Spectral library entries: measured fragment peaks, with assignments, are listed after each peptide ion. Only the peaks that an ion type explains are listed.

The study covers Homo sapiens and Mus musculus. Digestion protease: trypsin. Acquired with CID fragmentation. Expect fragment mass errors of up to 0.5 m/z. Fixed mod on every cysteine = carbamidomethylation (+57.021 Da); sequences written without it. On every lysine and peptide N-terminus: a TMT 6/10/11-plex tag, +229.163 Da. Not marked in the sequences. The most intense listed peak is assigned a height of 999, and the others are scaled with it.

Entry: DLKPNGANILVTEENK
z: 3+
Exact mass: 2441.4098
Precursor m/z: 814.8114
Product m/z & Abund & annotation \\
376.26 & 196 & y1 \\
490.35 & 199 & y2 \\
619.37 & 246 & y3 \\
634.56 & 429 & b8^2+ \\
691.46 & 999 & b9^2+ \\
747.69 & 875 & b10^2+ \\
748.34 & 925 & y4 \\
749.40 & 180 & y4 M+1 \\
797.86 & 998 & b11^2+ \\
809.07 & 259 & p-H2O^3+ \\
849.26 & 925 & y5 \\
912.64 & 171 & b13^2+ or b4 \\
948.35 & 353 & y6 \\
976.94 & 175 & b14^2+ \\
1061.49 & 497 & y7 \\
Estimated confidence: 99%

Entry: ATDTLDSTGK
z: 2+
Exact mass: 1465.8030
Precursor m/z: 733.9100
Product m/z & Abund & annotation \\
273.28 & 53 & a1 \\
301.33 & 107 & b1 \\
376.18 & 85 & y1 \\
402.15 & 125 & b2 \\
433.28 & 155 & y2 \\
517.16 & 817 & b3 \\
518.35 & 79 & b3 M+1 \\
534.33 & 73 & y3 \\
618.15 & 169 & b4 \\
621.19 & 999 & y4 \\
622.27 & 178 & y4 M+1 \\
725.15 & 493 & p-H2O^2+ \\
846.28 & 761 & b6 \\
847.40 & 189 & b6 M+1 \\
849.48 & 64 & y6 \\
950.46 & 679 & y7 \\
951.52 & 147 & y7 M+1 \\
1016.28 & 69 & b8-H2O \\
1166.28 & 129 & y9 \\
Estimated confidence: 99%